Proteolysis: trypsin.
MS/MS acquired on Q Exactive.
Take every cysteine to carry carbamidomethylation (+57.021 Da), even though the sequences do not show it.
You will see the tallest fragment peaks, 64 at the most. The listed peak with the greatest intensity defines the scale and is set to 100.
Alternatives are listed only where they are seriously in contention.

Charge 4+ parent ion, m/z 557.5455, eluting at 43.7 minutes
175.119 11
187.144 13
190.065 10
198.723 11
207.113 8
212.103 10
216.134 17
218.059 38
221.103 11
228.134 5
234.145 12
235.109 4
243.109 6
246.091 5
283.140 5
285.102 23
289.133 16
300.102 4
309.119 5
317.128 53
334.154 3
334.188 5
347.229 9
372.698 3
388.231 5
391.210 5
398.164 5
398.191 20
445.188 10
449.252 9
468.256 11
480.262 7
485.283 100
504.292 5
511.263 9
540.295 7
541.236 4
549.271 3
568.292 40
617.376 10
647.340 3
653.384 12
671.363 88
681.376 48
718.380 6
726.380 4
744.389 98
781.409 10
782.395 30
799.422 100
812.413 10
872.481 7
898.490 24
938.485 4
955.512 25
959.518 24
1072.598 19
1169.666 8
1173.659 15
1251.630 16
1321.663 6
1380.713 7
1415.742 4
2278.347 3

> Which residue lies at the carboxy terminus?
K, lysine.

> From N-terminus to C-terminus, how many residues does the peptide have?
The peptide has 20 residues.

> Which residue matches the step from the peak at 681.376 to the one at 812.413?
The peaks are 131.037 apart, matching methionine (M) with residue mass 131.040.

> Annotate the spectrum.
234.145  y(2)
347.229  y(3)
647.340  y(6)
744.389  y(7)
372.698  y(7)^2
872.481  y(8)
959.518  y(9)
480.262  y(9)^2
1072.598  y(10)
1173.659  y(11)
1415.742  y(13)
285.102  b(2)
568.292  b(5)
681.376  b(6)
812.413  b(7)
216.134  y(2)-H2O
726.380  y(7)-H2O
221.103  b(2)-CH4SO
334.188  b(3)-CH4SO
504.292  b(5)-CH4SO
617.376  b(6)-CH4SO
1251.630  b(11)-NH3
540.295  a(5)
653.384  a(6)
283.140  PNA internal
398.164  PNAD internal

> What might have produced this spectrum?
{"M(ox)HILGIMNQTISKPNADISK": "99%"}

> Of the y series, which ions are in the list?
y2, y3, y6, y7, y8, y9, y10, y11 and y13.

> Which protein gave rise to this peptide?
Polyribonucleotide nucleotidyltransferase (pnp, A0A0B7H0R7, Treponema phagedenis), residues 529 to 548.

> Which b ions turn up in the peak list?
b2, b5, b6 and b7.

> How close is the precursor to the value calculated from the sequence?
From the calculated m/z, 557.5448, an error of +1.3 ppm follows.